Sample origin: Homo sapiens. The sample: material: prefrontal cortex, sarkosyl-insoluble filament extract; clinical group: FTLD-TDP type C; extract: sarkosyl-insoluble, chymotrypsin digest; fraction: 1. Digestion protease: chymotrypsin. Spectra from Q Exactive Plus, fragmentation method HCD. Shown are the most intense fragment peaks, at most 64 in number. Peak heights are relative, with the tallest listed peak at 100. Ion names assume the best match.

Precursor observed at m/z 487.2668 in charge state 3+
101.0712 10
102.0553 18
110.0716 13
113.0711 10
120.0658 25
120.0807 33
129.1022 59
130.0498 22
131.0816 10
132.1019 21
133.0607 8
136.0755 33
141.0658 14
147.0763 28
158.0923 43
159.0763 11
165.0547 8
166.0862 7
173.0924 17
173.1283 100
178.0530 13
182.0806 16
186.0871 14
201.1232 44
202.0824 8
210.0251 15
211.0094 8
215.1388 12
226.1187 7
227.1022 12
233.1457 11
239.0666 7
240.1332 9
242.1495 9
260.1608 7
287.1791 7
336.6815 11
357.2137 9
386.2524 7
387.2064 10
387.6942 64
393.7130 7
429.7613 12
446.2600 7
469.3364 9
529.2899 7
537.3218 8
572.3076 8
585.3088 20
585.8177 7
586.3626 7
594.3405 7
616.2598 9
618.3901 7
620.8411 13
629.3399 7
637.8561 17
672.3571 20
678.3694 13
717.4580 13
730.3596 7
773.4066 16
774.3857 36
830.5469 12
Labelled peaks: y1 +L at 132.10; y2 +T at 233.15; y5 +RTK at 618.39; y6 +V at 717.46; y7 +L at 830.55; y9++ +NE at 537.32; y10++ +N at 594.34; y11++ +S at 637.86; b2 +NA at 186.09; y2-H2O at 215.14; y10-NH3++ at 585.82; y11-NH3++ at 629.34; a2 at 158.09; Imm-E at 102.06
Proposed peptide: NASNNELVRTKTL - confident
Mods: none; Elemental formula: C60H106N20O22; Calculated monoisotopic mass: 1458.7791 Da; Backbone bonds with an ion: 8 of 12; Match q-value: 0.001; Protein match: Small ribosomal subunit protein eS8 (RPS8, P62241); Protein's organism: Homo sapiens